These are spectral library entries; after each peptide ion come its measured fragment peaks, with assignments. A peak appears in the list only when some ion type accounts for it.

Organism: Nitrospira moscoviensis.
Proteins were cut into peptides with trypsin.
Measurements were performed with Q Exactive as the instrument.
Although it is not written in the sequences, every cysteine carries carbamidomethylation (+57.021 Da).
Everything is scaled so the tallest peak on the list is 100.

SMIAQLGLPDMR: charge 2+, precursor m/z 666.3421
101.071/20 (immonium Q)
104.053/7 (immonium M)
112.087/7 (immonium R-NH3)
158.092/10 (y1-NH3)
175.118/51 (y1)
191.084/36 (a2)
219.079/65 (b2)
299.169/10 (int QLG)
306.158/100 (y2)
313.186/13 (int IAQ)
332.162/24 (b3)
403.200/8 (b4)
501.209/11 (y4-NH3)
518.236/20 (y4)
631.318/10 (y5)
688.341/56 (y6)
801.423/32 (y7)
929.484/16 (y8)
1000.514/30 (y9)
Posterior probability: 0.99

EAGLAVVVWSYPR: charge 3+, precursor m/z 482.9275
102.055/11 (a1)
136.075/41 (immonium Y)
143.117/33 (int GL-CO)
159.091/93 (immonium W)
171.112/24 (int GL)
175.118/34 (y1)
183.076/23 (b2-H2O)
201.085/7 (b2)
242.149/21 (int AGL)
255.145/52 (y2-NH3)
258.108/11 (b3)
270.180/14 (int AVV)
272.170/42 (y2)
284.196/7 (int LAV)
313.185/14 (int AGLA)
341.216/7 (int GLAV)
346.161/18 (y5-NH3++)
353.180/39 (b4-H2O)
371.192/10 (b4)
414.232/8 (a5)
424.216/64 (b5-H2O)
435.234/32 (y3)
442.225/18 (b5)
522.263/100 (y4)
541.295/25 (b6)
640.362/9 (b7)
690.329/12 (y5-H2O)
708.341/95 (y5)
807.410/38 (y6)
Posterior probability: 0.99

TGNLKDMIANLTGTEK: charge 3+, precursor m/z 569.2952
129.102/100 (y1-H2O)
130.085/30 (y1-NH3)
147.112/58 (y1)
159.076/10 (b2)
258.144/11 (y2-H2O)
273.118/16 (b3)
285.154/10 (int GNL)
416.215/9 (y4-H2O)
434.224/29 (y4)
535.275/62 (y5)
611.315/13 (b6-H2O)
629.323/21 (b6)
648.353/23 (y6)
760.363/38 (b7)
762.391/27 (y7)
833.435/33 (y8)
873.449/16 (b8)
Posterior probability: 0.99